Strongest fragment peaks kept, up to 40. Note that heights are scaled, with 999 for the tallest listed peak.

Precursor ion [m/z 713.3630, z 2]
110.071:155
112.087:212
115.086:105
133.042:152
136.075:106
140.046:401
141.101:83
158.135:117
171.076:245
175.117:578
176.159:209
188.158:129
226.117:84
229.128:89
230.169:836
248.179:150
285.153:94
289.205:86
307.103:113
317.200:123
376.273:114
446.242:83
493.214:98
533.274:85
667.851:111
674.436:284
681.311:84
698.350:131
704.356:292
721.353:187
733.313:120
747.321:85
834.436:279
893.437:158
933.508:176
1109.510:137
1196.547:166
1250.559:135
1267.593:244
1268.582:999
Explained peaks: imm. R-NH3 (112.09), imm. C(cam) (133.04), y1 (175.12), y2-NH3 (229.13), tag ion (230.17), a1 (289.21), b1 (317.20), y4 (493.21), b3 (533.27), parent-H2O(2+) (704.36), b5 (721.35), b6 (834.44), y8 (893.44), b7 (933.51), y10 (1109.51)
Call: (+229.16)-SSESTLVSC(+57.02)AR [confident]
Molecular formula: C54[13C]4H101N16[15N]O22S; Calculated monoisotopic mass: 1424.7132 Da; Matched intensity: 43%; Bond coverage: 6 of 10; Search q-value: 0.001; Specificity: one end was not made by the enzyme

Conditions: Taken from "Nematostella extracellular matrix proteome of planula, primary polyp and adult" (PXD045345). The sample derives from Nematostella vectensis. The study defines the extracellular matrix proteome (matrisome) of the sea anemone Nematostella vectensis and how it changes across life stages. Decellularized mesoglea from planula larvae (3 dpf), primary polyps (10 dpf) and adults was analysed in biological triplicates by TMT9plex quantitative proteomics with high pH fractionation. Experimental condition: material: decellularized mesoglea (extracellular matrix). Digest: trypsin. Spectrometer: Q Exactive.